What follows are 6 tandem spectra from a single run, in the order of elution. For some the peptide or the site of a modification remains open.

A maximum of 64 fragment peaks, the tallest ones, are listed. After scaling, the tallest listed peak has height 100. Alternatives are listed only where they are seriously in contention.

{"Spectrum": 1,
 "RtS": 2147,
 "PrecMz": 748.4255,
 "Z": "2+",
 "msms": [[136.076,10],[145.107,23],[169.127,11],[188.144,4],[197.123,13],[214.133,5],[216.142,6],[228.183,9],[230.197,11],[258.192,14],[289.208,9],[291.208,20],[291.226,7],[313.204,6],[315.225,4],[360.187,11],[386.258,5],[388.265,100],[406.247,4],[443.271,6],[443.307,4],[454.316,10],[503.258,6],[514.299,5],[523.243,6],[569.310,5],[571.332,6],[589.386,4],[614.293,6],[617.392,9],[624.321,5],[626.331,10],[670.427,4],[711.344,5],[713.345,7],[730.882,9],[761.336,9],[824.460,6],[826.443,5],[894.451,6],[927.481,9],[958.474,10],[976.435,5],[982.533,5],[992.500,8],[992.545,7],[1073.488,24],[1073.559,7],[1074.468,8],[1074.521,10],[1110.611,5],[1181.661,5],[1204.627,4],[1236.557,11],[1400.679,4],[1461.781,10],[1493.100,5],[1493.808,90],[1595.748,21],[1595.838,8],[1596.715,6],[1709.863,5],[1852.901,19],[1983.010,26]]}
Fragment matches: 406.247 y2; 569.310 y3; 626.331 y4; 713.345 y5; 826.443 y6; 982.533 y8; 1110.611 y10; 386.258 b3; 443.271 b4; 571.332 b6; 136.076 immonium Y
Match: (+144.10)-AVAGAGVLSGYDK(+144.10)
Probability: 90%
Could also be: none found

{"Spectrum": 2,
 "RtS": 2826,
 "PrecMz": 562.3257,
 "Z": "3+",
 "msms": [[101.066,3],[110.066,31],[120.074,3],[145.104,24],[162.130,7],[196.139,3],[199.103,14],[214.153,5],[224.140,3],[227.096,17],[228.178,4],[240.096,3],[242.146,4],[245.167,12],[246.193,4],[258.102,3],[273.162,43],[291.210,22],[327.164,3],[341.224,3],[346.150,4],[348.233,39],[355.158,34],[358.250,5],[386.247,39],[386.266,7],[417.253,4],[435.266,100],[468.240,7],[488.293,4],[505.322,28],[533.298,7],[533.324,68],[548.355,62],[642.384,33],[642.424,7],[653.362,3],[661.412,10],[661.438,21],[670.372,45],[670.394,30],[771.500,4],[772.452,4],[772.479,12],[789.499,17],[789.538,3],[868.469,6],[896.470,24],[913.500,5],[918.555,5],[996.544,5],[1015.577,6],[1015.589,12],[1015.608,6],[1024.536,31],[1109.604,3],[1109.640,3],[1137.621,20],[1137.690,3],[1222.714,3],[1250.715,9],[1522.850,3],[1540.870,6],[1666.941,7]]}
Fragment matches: 291.210 y1; 348.233 y2; 435.266 y3; 548.355 y4; 661.438 y5; 789.499 y6; 918.555 y7; 1015.589 y8; 386.247 b2; 533.324 b3; 670.372 b4; 896.470 b6; 1024.536 b7; 1137.621 b8; 1250.715 b9; 417.253 y3-H2O; 771.500 y6-H2O; 772.479 y6-NH3; 653.362 b4-NH3; 358.250 a2; 505.322 a3; 642.384 a4; 996.544 a7; 1222.714 a9
Match: (+144.10)-QLFHPEQLISGK(+144.10)
Probability: 99%
Could also be: none found

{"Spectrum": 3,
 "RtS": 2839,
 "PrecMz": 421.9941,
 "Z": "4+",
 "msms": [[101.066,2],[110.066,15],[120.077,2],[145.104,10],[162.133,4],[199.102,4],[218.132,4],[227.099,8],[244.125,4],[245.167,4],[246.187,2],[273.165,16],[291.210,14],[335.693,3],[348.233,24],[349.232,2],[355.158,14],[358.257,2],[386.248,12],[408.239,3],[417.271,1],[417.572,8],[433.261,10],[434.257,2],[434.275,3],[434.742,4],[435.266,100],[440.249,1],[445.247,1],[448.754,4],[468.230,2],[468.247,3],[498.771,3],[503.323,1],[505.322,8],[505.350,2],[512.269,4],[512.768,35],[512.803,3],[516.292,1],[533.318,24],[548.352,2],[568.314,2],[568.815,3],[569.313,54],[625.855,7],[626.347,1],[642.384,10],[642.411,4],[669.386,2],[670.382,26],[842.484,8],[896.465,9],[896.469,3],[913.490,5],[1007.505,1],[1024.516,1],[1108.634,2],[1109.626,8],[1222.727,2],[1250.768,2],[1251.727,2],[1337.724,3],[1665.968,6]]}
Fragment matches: 291.210 y1; 348.233 y2; 435.266 y3; 548.352 y4; 273.165 b1; 386.248 b2; 533.318 b3; 670.382 b4; 335.693 b4++; 896.469 b6; 1024.516 b7; 512.768 b7++; 569.313 b8++; 625.855 b9++; 1337.724 b10; 568.314 y9-NH3++; 516.292 b3-NH3; 1007.505 b7-NH3; 358.257 a2; 505.322 a3; 642.384 a4; 355.158 internal PEQ; 120.077 immonium F
Match: (+144.10)-QLFHPEQLISGK(+144.10)
Probability: 99%
Could also be: none found

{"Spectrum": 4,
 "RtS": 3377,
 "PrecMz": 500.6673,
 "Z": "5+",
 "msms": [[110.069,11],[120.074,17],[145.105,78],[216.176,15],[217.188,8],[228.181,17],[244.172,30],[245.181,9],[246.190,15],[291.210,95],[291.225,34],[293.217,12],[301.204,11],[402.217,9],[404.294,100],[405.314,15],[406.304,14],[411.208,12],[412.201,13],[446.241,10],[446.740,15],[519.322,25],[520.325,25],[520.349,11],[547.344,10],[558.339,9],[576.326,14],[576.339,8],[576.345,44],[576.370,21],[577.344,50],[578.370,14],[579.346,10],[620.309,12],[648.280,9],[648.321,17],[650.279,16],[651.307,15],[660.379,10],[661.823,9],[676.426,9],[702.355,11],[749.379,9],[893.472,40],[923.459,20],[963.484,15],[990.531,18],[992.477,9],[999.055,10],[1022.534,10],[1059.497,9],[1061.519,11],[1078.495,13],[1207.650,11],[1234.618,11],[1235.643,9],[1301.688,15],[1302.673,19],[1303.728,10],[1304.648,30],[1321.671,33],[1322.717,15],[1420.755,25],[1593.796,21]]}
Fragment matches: 291.210 y1; 1235.643 y10; 923.459 b7; 1022.534 b8; 1321.671 b11; 1304.648 b11-NH3; 110.069 immonium H
Match: (+144.10)-LGEHNIDVLEGNEQFINAAK(+144.10)
Probability: 90%
Could also be: none found

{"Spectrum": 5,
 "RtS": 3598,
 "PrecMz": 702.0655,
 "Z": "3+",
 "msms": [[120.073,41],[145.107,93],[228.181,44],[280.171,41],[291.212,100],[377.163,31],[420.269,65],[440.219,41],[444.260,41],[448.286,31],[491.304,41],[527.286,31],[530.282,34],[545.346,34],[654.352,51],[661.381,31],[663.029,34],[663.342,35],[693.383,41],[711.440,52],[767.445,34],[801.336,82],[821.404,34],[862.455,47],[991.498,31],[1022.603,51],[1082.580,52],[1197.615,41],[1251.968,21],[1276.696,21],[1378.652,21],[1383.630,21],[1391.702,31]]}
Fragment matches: 291.212 y1; 491.304 y3; 654.352 y4; 767.445 y5; 1082.580 y8; 1197.615 y9; 711.440 b3; 1022.603 b6; 145.107 cleaved tag
Match: (+144.10)-FK(+144.10)FPVDSVELYAEK(+144.10)
Probability: 99%
Could also be: none found

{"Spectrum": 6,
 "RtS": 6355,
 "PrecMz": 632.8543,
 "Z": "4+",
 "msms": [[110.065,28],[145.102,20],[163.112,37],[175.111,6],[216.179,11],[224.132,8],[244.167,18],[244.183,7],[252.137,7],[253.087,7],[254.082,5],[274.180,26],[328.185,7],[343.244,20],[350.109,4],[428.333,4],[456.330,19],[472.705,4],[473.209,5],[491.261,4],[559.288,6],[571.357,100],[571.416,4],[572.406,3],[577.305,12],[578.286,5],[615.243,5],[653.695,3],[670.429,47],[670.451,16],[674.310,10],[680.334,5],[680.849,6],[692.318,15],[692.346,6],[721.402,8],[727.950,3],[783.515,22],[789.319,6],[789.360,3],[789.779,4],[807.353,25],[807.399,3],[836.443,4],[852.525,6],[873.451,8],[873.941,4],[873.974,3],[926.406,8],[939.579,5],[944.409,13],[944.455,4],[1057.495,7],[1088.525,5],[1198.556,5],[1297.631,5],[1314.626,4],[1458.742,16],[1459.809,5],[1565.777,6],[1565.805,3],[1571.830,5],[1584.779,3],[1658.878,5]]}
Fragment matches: no assignments
Match: unassigned

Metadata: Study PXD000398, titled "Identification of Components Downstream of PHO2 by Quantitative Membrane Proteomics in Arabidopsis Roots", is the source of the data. Source species: Arabidopsis thaliana. Digest: trypsin. MS used: TripleTOF 5600.